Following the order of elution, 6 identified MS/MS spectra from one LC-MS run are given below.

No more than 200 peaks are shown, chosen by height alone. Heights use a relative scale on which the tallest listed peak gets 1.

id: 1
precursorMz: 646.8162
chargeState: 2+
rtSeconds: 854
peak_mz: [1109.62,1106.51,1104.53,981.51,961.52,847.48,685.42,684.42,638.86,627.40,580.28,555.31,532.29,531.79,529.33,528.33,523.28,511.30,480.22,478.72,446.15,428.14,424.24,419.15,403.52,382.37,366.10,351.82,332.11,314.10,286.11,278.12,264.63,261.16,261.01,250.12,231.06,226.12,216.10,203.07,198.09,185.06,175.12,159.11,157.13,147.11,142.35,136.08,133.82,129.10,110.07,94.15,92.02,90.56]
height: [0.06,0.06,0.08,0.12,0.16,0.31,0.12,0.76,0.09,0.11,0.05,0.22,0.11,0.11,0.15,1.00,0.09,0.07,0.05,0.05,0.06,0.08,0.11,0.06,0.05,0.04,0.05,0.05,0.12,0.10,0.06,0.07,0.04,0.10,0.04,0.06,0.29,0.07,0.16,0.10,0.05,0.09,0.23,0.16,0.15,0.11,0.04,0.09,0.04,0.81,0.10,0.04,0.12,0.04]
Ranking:
  DDTNYGVPQKR [0.99]
PTMs: none | Calculated mass: 1291.6157 Da | Precursor error: +1.7 ppm | Protein: Small ribosomal subunit protein RACK1 (LOC103512534, A0A1S3D6L1) | Position in protein: 49-59
Peak annotations:
  136.08 immonium Y
  175.12 y1
  198.09 int. TN-H2O
  203.07 a2
  216.10 int. TN
  226.12 int. PQ
  231.06 b2
  250.12 int. NY-CO
  278.12 int. NY
  314.10 b3-H2O
  332.11 b3
  424.24 y7++
  428.14 b4-H2O
  446.15 b4
  511.30 y4-NH3
  523.28 y9-NH3++
  528.33 y4
  529.33 y4 13C
  531.79 y9++
  627.40 y5
  684.42 y6
  685.42 y6 13C
  847.48 y7
  961.52 y8

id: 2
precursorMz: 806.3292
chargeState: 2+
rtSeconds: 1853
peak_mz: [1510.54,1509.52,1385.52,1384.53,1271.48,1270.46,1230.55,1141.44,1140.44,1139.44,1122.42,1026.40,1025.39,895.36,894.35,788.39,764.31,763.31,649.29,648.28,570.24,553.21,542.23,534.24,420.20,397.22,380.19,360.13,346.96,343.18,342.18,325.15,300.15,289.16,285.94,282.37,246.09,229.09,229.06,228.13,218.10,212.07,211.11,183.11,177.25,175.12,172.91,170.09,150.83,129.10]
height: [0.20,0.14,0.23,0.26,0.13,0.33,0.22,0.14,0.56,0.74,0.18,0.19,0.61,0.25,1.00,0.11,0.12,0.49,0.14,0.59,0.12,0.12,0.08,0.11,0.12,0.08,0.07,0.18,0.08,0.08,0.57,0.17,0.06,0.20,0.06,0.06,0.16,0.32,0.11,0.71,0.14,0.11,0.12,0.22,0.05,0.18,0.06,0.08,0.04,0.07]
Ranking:
  INNMNMMDNNMNR [0.99]
PTMs: none | Calculated mass: 1610.6422 Da | Precursor error: +1.0 ppm | Protein: Uncharacterized protein MAL13P1.336-like (LOC103523358, A0A3Q0JK32) | Position in protein: 7-19
Peak annotations:
  175.12 y1
  211.11 b2-NH3
  218.10 int. NM-CO
  228.13 b2
  229.09 int. NN
  246.09 int. NM
  289.16 y2
  325.15 b3-NH3
  342.18 b3
  343.18 b3 13C
  360.13 int. NNM
  420.20 y3
  534.24 y4
  570.24 b5-NH3
  648.28 y5
  649.29 y5 13C
  763.31 y6
  764.31 y6 13C
  894.35 y7
  1025.39 y8
  1026.40 y8 13C
  1122.42 y9-NH3
  1139.44 y9
  1140.44 y9 13C
  1141.44 y9 13C2
  1270.46 y10
  1384.53 y11
  1385.52 y11 13C

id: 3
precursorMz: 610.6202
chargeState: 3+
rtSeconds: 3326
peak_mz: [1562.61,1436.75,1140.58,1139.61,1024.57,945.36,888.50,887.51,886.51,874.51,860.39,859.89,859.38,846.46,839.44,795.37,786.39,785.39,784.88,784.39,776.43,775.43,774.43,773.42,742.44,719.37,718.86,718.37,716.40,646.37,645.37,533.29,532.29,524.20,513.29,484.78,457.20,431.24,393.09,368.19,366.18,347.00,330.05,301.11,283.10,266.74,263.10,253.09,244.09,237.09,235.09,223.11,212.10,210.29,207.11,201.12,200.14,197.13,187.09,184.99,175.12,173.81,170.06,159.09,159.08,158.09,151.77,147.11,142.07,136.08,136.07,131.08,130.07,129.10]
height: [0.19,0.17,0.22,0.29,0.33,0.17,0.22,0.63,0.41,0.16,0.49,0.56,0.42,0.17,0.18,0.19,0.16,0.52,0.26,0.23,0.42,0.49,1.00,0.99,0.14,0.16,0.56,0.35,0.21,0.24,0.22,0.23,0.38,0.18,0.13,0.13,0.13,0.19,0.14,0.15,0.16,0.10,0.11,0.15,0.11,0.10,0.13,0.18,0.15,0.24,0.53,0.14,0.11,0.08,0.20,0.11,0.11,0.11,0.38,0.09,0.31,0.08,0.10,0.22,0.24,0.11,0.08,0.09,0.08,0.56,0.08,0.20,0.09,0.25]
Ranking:
  IC[Methylthio]DQWDHLGALTQQR [0.99]
PTMs: methylthio (MMTS) blocking on C2 | Calculated mass: 1828.8349 Da | Precursor error: +2.1 ppm | Protein: Alpha-actinin, sarcomeric (LOC103514051, A0A3Q0J343) | Position in protein: 186-200
Peak annotations:
  158.09 y1-NH3
  159.09 immonium W
  175.12 y1
  235.09 a2
  393.09 int. C[Methylthio]DQ
  431.24 y3
  532.29 y4
  533.29 y4 13C
  645.37 y5
  716.40 y6
  718.37 y12-NH3++
  773.42 y7
  774.43 y7 13C
  775.43 y7 13C2
  776.43 y7 13C3
  784.39 y13++
  886.51 y8

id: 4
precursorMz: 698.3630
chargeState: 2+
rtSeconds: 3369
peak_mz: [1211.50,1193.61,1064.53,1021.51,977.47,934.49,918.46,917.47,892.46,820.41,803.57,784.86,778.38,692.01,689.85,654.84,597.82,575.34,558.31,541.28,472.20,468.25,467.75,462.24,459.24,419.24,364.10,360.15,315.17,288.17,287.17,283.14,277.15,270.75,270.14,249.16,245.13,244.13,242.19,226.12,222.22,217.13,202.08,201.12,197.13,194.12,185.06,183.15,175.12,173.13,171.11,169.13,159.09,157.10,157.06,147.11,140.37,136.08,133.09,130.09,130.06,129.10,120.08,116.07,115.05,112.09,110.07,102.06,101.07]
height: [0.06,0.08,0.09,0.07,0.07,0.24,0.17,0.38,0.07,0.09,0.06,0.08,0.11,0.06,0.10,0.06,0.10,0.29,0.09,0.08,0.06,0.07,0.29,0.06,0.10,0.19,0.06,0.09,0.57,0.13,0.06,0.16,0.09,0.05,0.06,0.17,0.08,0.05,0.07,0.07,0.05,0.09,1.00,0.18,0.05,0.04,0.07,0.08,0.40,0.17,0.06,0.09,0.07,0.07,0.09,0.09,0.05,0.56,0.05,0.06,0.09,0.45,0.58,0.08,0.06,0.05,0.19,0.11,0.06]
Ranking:
  SNLFPFDRPFR [0.99]
PTMs: none | Calculated mass: 1394.7095 Da | Precursor error: +1.4 ppm | Protein: Allergen Cr-PI (LOC103514781, A0A1S4EI64) | Position in protein: 933-943
Peak annotations:
  112.09 immonium R-NH3
  120.08 immonium F
  175.12 y1
  185.06 b2-NH3
  202.08 b2
  217.13 int. FP-CO
  245.13 int. FP
  287.17 a3
  315.17 b3
  360.15 int. PFD
  419.24 y3
  459.24 y7-NH3++
  462.24 b4
  467.75 y7++
  468.25 y7++ 13C
  541.28 y8++
  558.31 y4-NH3
  575.34 y4
  597.82 y9++
  654.84 y10++
  689.85 precursor-NH3++
  820.41 y6-NH3
  917.47 y7-NH3
  918.46 y7-NH3 13C
  934.49 y7
  1064.53 y8-NH3

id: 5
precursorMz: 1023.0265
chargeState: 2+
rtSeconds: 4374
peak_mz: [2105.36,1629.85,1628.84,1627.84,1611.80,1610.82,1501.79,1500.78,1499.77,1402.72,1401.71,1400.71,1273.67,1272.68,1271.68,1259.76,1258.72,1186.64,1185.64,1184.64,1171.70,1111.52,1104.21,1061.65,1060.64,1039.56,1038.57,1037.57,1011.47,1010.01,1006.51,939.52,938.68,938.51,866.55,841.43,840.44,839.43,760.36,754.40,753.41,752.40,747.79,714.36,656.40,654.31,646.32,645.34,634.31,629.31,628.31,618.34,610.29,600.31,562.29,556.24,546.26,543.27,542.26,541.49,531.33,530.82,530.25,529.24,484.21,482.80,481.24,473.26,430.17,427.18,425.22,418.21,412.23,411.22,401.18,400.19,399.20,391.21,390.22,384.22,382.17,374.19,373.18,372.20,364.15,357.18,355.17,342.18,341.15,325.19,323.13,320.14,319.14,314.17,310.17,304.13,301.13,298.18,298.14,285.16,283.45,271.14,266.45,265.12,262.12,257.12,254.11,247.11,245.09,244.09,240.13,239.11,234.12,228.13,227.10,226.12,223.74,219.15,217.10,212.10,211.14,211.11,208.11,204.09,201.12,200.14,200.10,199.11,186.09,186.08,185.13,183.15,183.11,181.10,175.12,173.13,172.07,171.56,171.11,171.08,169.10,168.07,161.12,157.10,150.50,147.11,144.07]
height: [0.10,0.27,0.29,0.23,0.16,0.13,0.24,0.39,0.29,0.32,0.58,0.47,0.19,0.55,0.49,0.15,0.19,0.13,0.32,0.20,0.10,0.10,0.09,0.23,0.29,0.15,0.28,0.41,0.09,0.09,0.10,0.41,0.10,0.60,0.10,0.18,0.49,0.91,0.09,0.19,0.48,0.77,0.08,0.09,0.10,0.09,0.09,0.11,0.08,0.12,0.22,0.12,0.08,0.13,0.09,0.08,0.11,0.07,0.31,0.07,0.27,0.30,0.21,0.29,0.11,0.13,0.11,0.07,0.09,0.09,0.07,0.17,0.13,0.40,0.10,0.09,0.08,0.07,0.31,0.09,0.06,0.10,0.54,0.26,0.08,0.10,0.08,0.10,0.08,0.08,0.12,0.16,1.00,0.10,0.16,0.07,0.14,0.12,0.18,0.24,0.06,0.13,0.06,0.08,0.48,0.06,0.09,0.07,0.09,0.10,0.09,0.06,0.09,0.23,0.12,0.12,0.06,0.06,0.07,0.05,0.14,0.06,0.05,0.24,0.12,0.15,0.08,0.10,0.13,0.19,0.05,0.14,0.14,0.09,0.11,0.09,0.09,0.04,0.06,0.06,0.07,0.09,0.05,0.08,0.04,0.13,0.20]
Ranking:
  FNGVQVESFVVSPLMTYK [0.99]
PTMs: none | Calculated mass: 2044.0339 Da | Precursor error: +2.2 ppm
Peak annotations:
  147.11 y1
  157.10 int. GV
  172.07 int. NG
  183.15 int. PL-CO
  200.14 int. VQ-CO
  211.14 int. PL
  228.13 int. VQ
  234.12 a2
  245.09 b2-NH3
  247.11 int. TY-H2O
  262.12 b2
  265.12 int. TY
  271.14 int. NGV
  285.16 int. GVQ
  298.18 int. SPL
  301.13 b3-H2O
  310.17 y2
  319.14 b3
  320.14 b3 13C
  342.18 int. PLM
  364.15 int. ESF
  384.22 int. GVQV
  390.22 a4
  399.20 int. NGVQ
  400.19 b4-H2O
  401.18 b4-NH3
  411.22 y3
  412.23 y3 13C
  418.21 b4
  529.24 b5-NH3
  542.26 y4
  543.27 y4 13C
  546.26 b5
  628.31 b6-NH3
  629.31 b6-NH3 13C
  645.34 b6
  752.40 y6
  753.41 y6 13C
  839.43 y7
  840.44 y7 13C
  938.51 y8
  1037.57 y9
  1038.57 y9 13C
  1184.64 y10
  1271.68 y11
  1272.68 y11 13C
  1400.71 y12
  1401.71 y12 13C
  1402.72 y12 13C2
  1499.77 y13
  1500.78 y13 13C
  1501.79 y13 13C2
  1610.82 y14-NH3
  1627.84 y14
  1628.84 y14 13C
  1629.85 y14 13C2

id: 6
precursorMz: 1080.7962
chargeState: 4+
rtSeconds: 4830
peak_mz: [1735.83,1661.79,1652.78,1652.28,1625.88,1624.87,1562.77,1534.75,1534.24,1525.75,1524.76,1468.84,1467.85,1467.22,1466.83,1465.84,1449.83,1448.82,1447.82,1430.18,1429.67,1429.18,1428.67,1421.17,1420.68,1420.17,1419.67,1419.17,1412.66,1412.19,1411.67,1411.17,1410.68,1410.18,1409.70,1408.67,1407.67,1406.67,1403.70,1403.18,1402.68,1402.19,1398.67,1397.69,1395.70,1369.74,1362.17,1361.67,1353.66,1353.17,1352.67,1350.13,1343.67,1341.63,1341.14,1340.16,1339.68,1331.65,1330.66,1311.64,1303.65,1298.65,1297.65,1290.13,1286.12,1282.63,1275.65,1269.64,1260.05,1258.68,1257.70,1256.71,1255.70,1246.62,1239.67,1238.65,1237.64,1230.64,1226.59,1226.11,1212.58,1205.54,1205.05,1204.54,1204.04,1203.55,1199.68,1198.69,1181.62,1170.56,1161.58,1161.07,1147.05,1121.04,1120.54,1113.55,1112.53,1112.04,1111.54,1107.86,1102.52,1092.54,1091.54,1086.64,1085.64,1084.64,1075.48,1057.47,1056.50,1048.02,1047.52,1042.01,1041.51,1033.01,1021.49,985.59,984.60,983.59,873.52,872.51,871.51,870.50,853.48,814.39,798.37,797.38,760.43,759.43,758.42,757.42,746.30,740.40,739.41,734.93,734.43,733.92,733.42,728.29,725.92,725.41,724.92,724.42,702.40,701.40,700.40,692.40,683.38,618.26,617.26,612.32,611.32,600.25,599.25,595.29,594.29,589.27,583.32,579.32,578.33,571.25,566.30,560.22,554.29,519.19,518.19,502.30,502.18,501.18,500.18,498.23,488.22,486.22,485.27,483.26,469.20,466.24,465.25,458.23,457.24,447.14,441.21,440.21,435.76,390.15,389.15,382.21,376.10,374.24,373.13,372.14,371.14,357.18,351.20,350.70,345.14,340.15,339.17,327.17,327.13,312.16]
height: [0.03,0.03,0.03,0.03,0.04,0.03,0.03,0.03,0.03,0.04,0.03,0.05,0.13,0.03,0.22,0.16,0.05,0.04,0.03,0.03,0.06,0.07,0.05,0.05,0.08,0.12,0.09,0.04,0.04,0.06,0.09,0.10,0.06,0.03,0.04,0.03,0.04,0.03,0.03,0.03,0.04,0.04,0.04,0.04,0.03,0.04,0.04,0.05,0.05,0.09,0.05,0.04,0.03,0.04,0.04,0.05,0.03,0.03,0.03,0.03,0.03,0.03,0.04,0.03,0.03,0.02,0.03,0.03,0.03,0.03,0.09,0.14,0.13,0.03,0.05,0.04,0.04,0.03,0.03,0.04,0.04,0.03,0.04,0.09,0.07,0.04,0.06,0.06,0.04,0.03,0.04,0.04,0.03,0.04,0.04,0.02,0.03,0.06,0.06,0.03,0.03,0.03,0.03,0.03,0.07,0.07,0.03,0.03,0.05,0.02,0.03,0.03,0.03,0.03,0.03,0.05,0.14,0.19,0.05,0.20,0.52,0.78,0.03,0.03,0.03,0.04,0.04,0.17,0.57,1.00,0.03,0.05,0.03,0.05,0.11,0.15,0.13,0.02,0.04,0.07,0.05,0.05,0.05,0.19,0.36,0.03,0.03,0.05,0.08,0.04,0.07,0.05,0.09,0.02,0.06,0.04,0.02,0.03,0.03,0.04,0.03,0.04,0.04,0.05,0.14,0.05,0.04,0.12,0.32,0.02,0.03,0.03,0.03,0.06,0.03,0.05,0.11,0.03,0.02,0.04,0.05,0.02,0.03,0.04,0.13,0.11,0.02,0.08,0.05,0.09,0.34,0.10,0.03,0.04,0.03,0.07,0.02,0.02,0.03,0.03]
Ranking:
  EMQEVETNLQEVVFDHLHATAFQGTPLGNTILGPTQNIK [0.90]
PTMs: none | Calculated mass: 4319.1532 Da | Precursor error: +0.6 ppm | Protein: Mitochondrial-processing peptidase subunit beta (LOC103512280, A0A1S3D669) | Position in protein: 76-114
Peak annotations:
  327.13 int. ETN-H2O
  327.17 int. PTQ
  339.17 int. QEV-H2O
  345.14 int. ETN
  350.70 y6++
  351.20 y6++ 13C
  357.18 int. QEV
  371.14 b3-H2O
  372.14 b3-H2O 13C
  374.24 y3
  382.21 int. PLGN
  389.15 b3
  390.15 b3 13C
  435.76 y8++
  441.21 int. PTQN
  457.24 int. TNLQ
  483.26 int. PLGNT
  485.27 y4-NH3
  486.22 int. QEVE
  488.22 int. MQEV
  500.18 b4-H2O
  501.18 b4-H2O 13C
  502.30 y4
  518.19 b4
  519.19 b4 13C
  554.29 int. PTQNI
  589.27 a5
  599.25 b5-H2O
  600.25 b5-H2O 13C
  617.26 b5
  618.26 b5 13C
  700.40 y6
  701.40 y6 13C
  702.40 y6 13C2
  724.42 y14-H2O++
  724.92 y14-H2O++ 13C
  728.29 b6-H2O
  733.42 y14++
  733.92 y14++ 13C
  734.43 y14++ 13C2
  734.93 y14++ 13C3
  739.41 y7-H2O
  740.40 y7-NH3
  746.30 b6
  757.42 y7
  758.42 y7 13C
  759.43 y7 13C2
  760.43 y7 13C3
  853.48 y8-NH3
  870.50 y8
  871.51 y8 13C
  872.51 y8 13C2
  873.52 y8 13C3
  983.59 y9
  984.60 y9 13C
  1084.64 y10
  1085.64 y10 13C
  1255.70 y12
  1256.71 y12 13C
  1257.70 y12 13C2
  1419.17 b25-H2O++
  1419.67 b25-NH3++
  1420.17 b25-NH3++ 13C
  1420.68 b25-NH3++ 13C2
  1447.82 y14-H2O
  1448.82 y14-NH3
  1449.83 y14-NH3 13C
  1465.84 y14
  1466.83 y14 13C

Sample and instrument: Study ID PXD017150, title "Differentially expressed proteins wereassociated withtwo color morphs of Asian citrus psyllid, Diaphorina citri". Sample: Diaphorina citri. The study compares protein profiles of blue and non-blue (gray and yellow) color morphs of the Asian citrus psyllid, which differ in flight capacity and in how efficiently they transmit the Huanglongbing-associated bacterium. It also asks how infection with that bacterium changes the abundance of immunity-related proteins in each morph. Protein cleavage by trypsin. Run on Q Exactive.